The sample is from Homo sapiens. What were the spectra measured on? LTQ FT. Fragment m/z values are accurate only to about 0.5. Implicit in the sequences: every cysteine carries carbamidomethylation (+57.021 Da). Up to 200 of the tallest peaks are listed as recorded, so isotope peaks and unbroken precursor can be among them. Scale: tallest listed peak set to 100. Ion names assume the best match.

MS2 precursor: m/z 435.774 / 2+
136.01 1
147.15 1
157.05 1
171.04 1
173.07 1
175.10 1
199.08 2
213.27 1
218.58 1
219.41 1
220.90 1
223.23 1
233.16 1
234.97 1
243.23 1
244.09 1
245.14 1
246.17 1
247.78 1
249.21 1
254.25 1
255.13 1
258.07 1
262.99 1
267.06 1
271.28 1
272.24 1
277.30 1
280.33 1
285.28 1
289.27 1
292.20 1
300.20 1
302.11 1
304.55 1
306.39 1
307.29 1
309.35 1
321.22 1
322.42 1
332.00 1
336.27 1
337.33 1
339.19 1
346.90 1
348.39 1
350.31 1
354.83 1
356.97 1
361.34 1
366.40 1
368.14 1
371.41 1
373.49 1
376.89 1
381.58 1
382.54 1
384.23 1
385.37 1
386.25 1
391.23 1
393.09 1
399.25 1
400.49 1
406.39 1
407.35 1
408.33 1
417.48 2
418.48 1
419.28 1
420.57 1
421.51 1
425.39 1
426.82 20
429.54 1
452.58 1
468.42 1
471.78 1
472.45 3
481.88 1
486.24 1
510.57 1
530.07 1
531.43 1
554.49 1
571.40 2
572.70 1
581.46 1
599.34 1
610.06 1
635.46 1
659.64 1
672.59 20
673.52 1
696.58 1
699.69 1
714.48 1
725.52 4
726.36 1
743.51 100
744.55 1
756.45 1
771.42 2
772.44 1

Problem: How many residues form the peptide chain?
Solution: Number of residues: 8.

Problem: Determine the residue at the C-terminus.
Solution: Residue: arginine (R).

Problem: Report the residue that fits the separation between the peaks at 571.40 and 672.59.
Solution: The distance between the peaks is 101.19, which fits the residue mass of threonine (T), 101.05.

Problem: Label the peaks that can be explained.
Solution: y5 571.40, y6 +T 672.59, y7 +V 771.42, precursor-18^2 426.82, y6 13C 673.52, y7 13C 772.44

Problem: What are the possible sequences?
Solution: VVTP(+15.99)VLAR [confident, 99%]

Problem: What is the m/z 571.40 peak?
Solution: That's y5 at m/z 571.40, in other words the last 5 residues (PVLAR), charge 1+.

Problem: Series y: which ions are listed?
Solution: y5, y6 and y7.